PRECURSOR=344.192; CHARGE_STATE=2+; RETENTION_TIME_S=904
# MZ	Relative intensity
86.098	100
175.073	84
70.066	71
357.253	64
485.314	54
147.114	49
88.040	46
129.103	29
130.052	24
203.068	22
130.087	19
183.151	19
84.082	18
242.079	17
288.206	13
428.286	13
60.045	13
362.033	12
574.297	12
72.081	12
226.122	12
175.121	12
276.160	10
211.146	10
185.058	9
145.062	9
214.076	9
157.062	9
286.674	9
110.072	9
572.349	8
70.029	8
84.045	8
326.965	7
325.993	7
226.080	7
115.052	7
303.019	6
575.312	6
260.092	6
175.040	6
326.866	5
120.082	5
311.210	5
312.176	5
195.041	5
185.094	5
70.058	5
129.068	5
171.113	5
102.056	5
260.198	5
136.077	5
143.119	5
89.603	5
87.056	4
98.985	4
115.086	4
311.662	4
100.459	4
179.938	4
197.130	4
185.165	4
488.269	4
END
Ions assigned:
| m/z | ion |
|---|---|
| 147.114 | y(1) |
| 260.198 | y(2) |
| 357.253 | y(3) |
| 428.286 | y(4) |
| 485.314 | y(5) |
| 572.349 | y(6) |
| 286.674 | y(6)^2 |
| 203.068 | b(2) |
| 260.092 | b(3) |
| 129.103 | y(1)-18 |
| 130.087 | y(1)-17 |
| 185.058 | b(2)-18 |
| 242.079 | b(3)-18 |
| 88.040 | a(1) |
| 175.073 | a(2) |
| 129.068 | int. GA |
| 145.062 | int. SG |
| 183.151 | int. PI-28 |
| 211.146 | int. PI |
| 226.122 | int. GAP |
| 60.045 | immonium S |
| 70.066 | immonium P |
| 84.082 | immonium K-17 |
| 86.098 | immonium L/I |
Interpretation: DSGAPIK
Conf.: 99%
Modifications: none; Formula: C29H50N8O11; Theoretical neutral mass: 686.3599 Da; Intensity explained: 71%; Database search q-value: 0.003; Protein match: ATP synthase F(1) complex subunit beta, mitochondrial (ATP5F1B, P06576); Specificity: one end was not made by the enzyme; Residues the ladder does not order: none

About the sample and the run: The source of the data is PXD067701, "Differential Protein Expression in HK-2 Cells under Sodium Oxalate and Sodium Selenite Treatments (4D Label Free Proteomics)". Source species: Homo sapiens. Urea lysis, FASP trypsin digestion; nanoLC (EASY nLC 1200, 30 cm C18, 150 min gradient) on Q Exactive HF-X, data-dependent acquisition, HCD top 60. Conditions of this sample: strain: HK-2; material: cells; treatment: sodium oxalate. The proteins had been digested by trypsin. Fragment ions were generated by HCD.